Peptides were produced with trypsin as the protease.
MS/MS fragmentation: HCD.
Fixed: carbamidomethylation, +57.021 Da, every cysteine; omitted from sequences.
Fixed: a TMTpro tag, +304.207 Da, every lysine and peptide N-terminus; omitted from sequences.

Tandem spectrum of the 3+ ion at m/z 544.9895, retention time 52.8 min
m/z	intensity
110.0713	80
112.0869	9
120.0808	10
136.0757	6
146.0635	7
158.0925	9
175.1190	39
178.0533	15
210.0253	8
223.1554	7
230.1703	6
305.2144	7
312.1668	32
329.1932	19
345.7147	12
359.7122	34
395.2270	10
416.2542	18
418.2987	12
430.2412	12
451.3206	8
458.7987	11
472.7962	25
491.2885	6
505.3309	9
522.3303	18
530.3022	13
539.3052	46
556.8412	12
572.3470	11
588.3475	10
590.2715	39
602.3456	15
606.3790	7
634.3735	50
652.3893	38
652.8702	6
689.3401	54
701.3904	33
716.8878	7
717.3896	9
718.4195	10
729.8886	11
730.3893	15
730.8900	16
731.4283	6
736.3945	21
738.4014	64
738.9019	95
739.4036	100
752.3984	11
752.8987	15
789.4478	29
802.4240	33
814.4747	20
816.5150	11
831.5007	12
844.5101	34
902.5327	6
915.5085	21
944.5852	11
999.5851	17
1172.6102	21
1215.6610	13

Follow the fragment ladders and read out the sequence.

The precursor ion at m/z 544.9895 carries charge 3+, so its neutral mass is 1631.947 Da.

y series, C-terminal residue first, counted from water plus a proton (19.018):
y1 175.1190: +156.1012 = R
y? 539.3052: +364.1862 = an unread stretch
y? 652.3893: +113.0841 = L/I
y? 789.4478: +137.0585 = H
y? 902.5327: +113.0849 = L/I
y? 999.5851: +97.0524 = P
y? 1215.6610: +216.0759 = a gap (could be D + T, or E + S, in either order)
From the last y ion to the whole peptide (MH+): 417.29 = L/I with the terminal +304.21

b series | from N-terminus | start H+ (1.007):
b1 418.2987: +417.2914 = L/I with the terminal +304.21
b2 505.3309: +87.0322 = S
b3 634.3735: +129.0426 = E
b4 731.4283: +97.0548 = P
b5 844.5101: +113.0818 = L/I

Reading, N- to C-terminus: LSEPLHL[gap 364.1862]R (unresolved stretches are given as masses). Mass does not tell L from I, so L stands for either.

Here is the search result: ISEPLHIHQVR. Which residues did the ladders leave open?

364.1862 = HQV (calculated 364.186)
Total: 1631.943 Da calculated, 1631.947 Da from the precursor.

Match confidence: 0.99
Annotated peaks:
ion	m/z
imm H	110.07
imm R-NH3	112.09
y1-NH3	158.09
y1	175.12
cleaved tag	305.21
y6++	395.23
b1	418.30
b6++	491.29
b2	505.33
y4	539.31
a3	606.38
b3	634.37
y5	652.39
b4	731.43
y6	789.45
a5	816.52
b5	844.51
y7	902.53
y8	999.59
y10	1215.66
Further peaks fit a co-eluting peptide: RGAEIIVCTPGR, 3+, precursor 544.98. Ions: y3 329.19, y4 430.24, y5 590.27, y6 689.34, b4 718.42, y7 802.42, b5 831.50, y8 915.51, b6 944.59, y11 1172.61